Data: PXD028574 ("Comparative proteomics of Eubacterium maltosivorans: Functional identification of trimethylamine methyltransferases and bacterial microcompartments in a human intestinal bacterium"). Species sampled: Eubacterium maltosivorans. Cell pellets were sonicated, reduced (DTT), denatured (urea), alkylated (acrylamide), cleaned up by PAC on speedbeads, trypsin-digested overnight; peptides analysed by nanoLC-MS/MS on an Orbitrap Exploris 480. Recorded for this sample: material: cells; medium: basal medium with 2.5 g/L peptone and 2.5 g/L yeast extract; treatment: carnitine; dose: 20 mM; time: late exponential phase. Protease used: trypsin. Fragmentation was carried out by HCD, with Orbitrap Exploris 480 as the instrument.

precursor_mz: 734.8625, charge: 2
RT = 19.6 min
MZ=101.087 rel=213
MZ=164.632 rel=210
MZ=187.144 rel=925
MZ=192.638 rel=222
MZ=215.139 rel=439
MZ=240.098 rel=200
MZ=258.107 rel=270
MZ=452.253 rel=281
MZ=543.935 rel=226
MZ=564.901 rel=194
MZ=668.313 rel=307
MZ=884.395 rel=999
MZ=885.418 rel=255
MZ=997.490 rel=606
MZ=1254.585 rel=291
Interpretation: TLEQLSETDAYAK
Reliability: probable
Mods: none; Molecular formula: C63H101N15O25; Calculated mass: 1467.7093 Da; Precursor mass error: +0.8 ppm; Share of listed intensity explained: 81%; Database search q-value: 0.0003; Species: Eubacterium maltosivorans; Measured neutral mass: 1467.710 Da; Order taken from the database: T1-L2, E3-Q4, S6-E7, T8-D9, A10-K13
Ion assignments: 452.253 (y4), 668.313 (y6), 884.395 (y8), 997.490 (y9), 1254.585 (y11), 215.139 (b2), 885.418 (b8-NH3), 187.144 (a2), 240.098 (int EQ-H2O), 258.107 (int EQ)